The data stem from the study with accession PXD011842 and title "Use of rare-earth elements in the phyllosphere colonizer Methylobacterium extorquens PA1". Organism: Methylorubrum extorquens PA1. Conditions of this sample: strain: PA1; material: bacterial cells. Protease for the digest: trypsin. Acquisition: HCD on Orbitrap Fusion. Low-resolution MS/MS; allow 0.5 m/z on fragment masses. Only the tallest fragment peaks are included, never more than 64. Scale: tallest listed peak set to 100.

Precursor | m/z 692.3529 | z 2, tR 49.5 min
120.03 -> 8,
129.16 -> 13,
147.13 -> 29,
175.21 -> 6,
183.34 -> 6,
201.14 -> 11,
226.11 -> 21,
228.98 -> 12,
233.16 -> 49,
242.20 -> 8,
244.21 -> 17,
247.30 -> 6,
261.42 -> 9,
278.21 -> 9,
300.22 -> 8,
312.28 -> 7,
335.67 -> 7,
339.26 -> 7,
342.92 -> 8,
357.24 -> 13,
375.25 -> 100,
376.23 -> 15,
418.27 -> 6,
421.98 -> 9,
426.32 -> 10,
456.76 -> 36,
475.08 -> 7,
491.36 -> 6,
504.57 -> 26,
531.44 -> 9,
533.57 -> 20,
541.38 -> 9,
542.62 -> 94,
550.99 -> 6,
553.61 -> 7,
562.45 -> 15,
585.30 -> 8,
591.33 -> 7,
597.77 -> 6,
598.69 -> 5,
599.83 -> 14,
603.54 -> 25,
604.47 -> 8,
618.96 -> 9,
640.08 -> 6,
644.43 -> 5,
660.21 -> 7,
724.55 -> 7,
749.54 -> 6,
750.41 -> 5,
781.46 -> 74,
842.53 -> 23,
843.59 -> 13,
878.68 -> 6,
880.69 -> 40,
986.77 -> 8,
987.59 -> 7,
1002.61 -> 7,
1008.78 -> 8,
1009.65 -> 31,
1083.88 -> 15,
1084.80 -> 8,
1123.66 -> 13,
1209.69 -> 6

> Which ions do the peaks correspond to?
y1+ +K (147.13), y2+ +M (278.21), y3+ +P (375.25), y6+ +AYD (724.55), y7+ +G (781.46), y8+ +V (880.69), y9+ +K (1008.78), y10+ +D (1123.66), y10++ (562.45), y11++ +I (618.96), b2+ +FI (261.42), b4+ +DK (504.57), b5+ +V (603.54), b9+ (1009.65), y1-H2O+ (129.16), y3-H2O+ (357.24), b5-H2O+ (585.30), a2+ (233.16), a11+ (1209.69), b5+ M+1 (604.47)

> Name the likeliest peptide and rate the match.
* FIDKVGAYDPMK | confident

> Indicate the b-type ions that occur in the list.
b2, b4, b5 and b9.

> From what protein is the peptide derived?
Small ribosomal subunit protein bS16 (rpsP, A9W0G1), residues 33 to 44.

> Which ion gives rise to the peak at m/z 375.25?
m/z 375.25 corresponds to y3+, i.e. the last 3 residues (PMK), charge 1+.